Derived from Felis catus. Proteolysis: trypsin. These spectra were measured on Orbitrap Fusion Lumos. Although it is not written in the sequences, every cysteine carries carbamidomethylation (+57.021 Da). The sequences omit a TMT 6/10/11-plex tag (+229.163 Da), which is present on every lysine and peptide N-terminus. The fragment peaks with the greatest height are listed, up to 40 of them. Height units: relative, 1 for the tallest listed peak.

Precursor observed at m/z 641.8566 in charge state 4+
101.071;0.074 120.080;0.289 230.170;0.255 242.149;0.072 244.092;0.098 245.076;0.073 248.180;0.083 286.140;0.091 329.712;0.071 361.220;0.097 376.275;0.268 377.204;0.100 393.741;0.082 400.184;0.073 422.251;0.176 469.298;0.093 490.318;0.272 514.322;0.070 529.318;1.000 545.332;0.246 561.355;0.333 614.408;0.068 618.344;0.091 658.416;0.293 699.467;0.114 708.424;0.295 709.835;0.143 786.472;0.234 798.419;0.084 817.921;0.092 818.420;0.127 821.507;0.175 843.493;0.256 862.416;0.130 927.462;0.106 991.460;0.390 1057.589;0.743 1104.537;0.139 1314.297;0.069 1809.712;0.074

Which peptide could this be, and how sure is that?
M(ox)LQEDELQDAVLLLFANK
Confidence in the match: 99%

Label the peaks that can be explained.
991.46 -> b6; 561.36 -> y3; 708.42 -> y4; 120.08 -> imm. F; 490.32 -> y2; 376.28 -> y1; 843.49 -> y13-NH3²⁺; 230.17 -> tag ion; 821.51 -> y5; 1104.54 -> b7; 862.42 -> b5; 927.46 -> b6-CH4SO; 377.20 -> b1; 244.09 -> int. QD; 618.34 -> b3; 286.14 -> int. DAV; 798.42 -> b5-CH4SO; 101.07 -> imm. Q; 245.08 -> int. ED; 242.15 -> int. LQ

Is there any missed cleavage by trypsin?
None.

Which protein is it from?
ADP-ribosylation factor (A0ABI7ZT40), residues 120 to 137; it is shared, with other genes numbering 1.

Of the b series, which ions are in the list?
b1, b3, b5, b6 and b7.